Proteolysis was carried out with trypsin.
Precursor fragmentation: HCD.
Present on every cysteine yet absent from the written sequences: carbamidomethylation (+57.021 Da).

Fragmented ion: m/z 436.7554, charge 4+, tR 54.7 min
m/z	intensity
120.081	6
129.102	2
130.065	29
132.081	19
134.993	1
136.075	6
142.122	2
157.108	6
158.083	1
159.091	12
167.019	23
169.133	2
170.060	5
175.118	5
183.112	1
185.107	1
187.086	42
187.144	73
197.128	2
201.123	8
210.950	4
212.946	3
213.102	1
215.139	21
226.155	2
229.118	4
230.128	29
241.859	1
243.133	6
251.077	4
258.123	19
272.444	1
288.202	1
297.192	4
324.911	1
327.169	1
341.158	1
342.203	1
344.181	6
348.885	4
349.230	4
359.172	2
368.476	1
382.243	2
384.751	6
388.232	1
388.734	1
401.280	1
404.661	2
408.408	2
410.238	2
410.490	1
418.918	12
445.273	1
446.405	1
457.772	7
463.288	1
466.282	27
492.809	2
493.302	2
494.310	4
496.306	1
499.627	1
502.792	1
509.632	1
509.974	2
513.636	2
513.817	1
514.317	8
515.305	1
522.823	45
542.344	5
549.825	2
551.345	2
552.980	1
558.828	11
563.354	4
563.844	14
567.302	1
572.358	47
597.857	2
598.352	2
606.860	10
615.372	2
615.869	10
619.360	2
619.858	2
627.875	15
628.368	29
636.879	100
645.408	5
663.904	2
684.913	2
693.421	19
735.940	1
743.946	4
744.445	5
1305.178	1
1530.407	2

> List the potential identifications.
- AWTLEVLYAPRRLR, 0.99

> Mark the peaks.
y1 (175.12); y2 (288.20); y5++ (349.23); y6++ (384.75); y7++ (466.28); y8++ (522.82); y8+++ (348.89); y9++ (572.36); y10++ (636.88); y11++ (693.42); y12++ (743.95); b2 (258.12); b3 (359.17); y1-H2O (157.11); y7-NH3++ (457.77); y9-NH3++ (563.84); y10-H2O++ (627.88); y10-NH3++ (628.37); y11-NH3++ (684.91); b3-H2O (341.16); a2 (230.13); TL-CO internal (187.14); TL-H2O internal (197.13); EV-CO internal (201.12); TL internal (215.14); EV internal (229.12); LE internal (243.13); LEV internal (342.20); TLE internal (344.18); imm. Y (136.08); imm. W (159.09); y12++ iso1 (744.45)

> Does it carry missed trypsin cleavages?
2: after R11 and R12.